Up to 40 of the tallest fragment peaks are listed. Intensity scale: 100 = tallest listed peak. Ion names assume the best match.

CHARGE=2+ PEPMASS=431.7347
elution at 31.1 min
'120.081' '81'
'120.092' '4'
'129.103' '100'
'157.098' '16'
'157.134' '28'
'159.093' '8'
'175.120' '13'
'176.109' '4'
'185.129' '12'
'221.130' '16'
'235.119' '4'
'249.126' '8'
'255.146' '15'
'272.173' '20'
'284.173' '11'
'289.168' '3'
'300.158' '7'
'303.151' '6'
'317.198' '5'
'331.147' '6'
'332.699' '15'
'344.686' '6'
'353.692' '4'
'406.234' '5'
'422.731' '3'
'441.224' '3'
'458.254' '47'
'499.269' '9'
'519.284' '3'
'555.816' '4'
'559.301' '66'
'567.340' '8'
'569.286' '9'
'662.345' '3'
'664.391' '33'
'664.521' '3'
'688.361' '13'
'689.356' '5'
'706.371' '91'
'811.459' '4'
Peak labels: 175.120 = y1 | 272.173 = y2 | 458.254 = y3 | 559.301 = y4 | 706.371 = y5 | 353.692 = y5^2 | 157.098 = b2 | 255.146 = y2-17 | 441.224 = y3-17 | 688.361 = y5-18 | 344.686 = y5-18^2 | 129.103 = a2 | 422.731 = prec-18^2 | 221.130 = internal FT-28 | 249.126 = internal FT | 120.081 = imm(F) | 159.093 = imm(W)
Candidate: GVFTWPR
ID confidence: confident, 99%
Modifications: none
Elemental formula: C42H59N11O9
Monoisotopic mass: 861.4497 Da
Precursor mass error: +5.9 ppm
Intensity explained: 73%
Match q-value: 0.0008
Source protein: NADH-quinone oxidoreductase subunit (C3Y92_12745, A0A4P6HMV0)
Precursor neutral mass: 861.455 Da
Order not fixed by the main ion series: G1-V2
Another precursor seems to contribute: ALLADFPHLAAR, 3+, precursor 432.25. Ions: 185.129 = b2 | 317.198 = y3 | 567.340 = y5 | 664.391 = y6 | 811.459 = y7

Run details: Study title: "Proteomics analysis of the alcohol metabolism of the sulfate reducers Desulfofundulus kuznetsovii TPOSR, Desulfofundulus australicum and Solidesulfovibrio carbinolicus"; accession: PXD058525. Conditions of this sample: material: cells; genotype: wild type; treatment: electron donor: methanol; dose: 20 mM; medium: sulfate basal medium with cobalt and vitamin B12; time: mid-exponential phase. Digest: trypsin. MS2 spectra: HCD, acquired on Orbitrap Exploris 480.